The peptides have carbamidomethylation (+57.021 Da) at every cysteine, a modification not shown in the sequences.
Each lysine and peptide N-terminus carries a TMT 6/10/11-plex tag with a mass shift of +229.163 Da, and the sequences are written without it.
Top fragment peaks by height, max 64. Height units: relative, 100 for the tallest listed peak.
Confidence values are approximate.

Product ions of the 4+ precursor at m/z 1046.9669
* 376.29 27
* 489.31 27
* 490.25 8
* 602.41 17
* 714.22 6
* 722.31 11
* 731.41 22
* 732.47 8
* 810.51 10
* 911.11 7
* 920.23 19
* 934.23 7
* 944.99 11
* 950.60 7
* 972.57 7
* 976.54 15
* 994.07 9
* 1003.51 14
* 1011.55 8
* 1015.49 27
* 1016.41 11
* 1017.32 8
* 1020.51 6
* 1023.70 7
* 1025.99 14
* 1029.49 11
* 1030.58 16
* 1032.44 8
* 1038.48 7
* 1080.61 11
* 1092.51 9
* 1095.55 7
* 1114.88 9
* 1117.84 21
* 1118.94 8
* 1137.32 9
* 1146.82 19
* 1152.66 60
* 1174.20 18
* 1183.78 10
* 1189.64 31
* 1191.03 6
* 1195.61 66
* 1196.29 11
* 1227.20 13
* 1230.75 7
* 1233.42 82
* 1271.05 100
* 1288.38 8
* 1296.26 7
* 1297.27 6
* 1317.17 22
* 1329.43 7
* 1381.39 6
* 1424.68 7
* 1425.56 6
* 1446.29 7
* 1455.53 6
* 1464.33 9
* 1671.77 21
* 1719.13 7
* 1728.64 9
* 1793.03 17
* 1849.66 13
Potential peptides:
1. M[Oxidation]ESEGGADDSAEEGDLLDDDDNEDRGDDQLELIK (confidence 0.90)
Modifications: oxidation on M1 | Chemical formula: C162[13C]8H268N42[15N]2O76S | Calculated monoisotopic mass: 4183.8389 Da | Error: -0.1 ppm | Bond coverage: 14 of 33 | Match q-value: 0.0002 | Protein: Heterogeneous nuclear ribonucleoproteins C1/C2 (HNRNPC, P07910) | Taxon: Homo sapiens | Order not fixed by the main ion series: M1-E2, S3-E4, G5-D9, S10-E12, E13-G14, D21-D28, Q29-L30
Identified fragments:
mz,ion
376.29,y1
489.31,y2
490.25,y2 13C
602.41,y3
722.31,b4
731.41,y4
732.47,y4 13C
944.99,y14++
972.57,y6
976.54,b17++
1117.84,y17++
1137.32,b9
1174.20,y18++
1227.20,y32+++
1230.75,y19++
1288.38,y20++
1381.39,y22++
1424.68,b12
1425.56,b12 13C

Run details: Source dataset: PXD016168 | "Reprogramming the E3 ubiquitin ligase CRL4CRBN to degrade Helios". Sample origin: Homo sapiens. Sample details: run type: fraction series; strain: Jurkat; material: cells; health: T-cell acute lymphoblastic leukemia cell line; time: 4 hours; tmt channels: vehicle (DMSO) x3, ALV1 1 µM, ALV2 1 µM; fraction: 1. Digestion protease: trypsin. The measurements used Orbitrap Fusion Lumos as the mass spectrometer and CID for fragmentation. MS2 resolution: low (0.5 m/z tolerance).